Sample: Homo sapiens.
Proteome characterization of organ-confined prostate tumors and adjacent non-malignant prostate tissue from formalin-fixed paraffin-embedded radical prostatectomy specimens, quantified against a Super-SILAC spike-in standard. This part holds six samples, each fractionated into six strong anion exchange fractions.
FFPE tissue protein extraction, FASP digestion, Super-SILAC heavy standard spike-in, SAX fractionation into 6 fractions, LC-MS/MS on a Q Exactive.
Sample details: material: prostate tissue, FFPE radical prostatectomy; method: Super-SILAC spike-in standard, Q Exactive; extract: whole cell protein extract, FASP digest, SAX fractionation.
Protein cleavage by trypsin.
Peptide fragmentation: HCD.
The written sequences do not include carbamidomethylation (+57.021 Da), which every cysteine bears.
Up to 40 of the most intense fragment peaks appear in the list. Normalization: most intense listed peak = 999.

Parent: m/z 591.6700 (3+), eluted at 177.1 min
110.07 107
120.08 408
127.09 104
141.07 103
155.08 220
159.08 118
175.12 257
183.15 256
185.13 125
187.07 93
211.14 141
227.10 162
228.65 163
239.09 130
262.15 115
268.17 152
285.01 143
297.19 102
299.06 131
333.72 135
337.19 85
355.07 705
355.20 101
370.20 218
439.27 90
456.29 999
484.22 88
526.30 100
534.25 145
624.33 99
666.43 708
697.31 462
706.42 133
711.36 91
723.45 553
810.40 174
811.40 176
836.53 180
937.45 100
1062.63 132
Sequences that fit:
1) N[Deamidated]ALGPGLSPELGPLPALR, 0.90
Elemental formula: C80H133N21O24 | Calculated mass: 1771.9832 Da | Share of listed intensity explained: 60% | Cleavages seen: 8 of 17 | Source protein: Leucine-rich repeat-containing protein 47 (LRRC47, Q8N1G4) | Location: 85-102 | Protein's organism: Homo sapiens | Observed mass: 1771.988 Da
Annotation: 127.09 internal GP-CO; 155.08 internal GP; 159.08 a2+; 175.12 y1+; 183.15 internal PL-CO; 185.13 internal AL; 187.07 b2+; 211.14 internal PL; 227.10 internal PE; 228.65 y4++; 268.17 internal LGP; 333.72 y6++; 355.20 internal PGLS; 439.27 y4-NH3+; 456.29 y4+; 624.33 b7+; 666.43 y6+; 706.42 y7-NH3+; 711.36 b8+; 723.45 y7+; 836.53 y8+; 937.45 b10+; 1062.63 y10+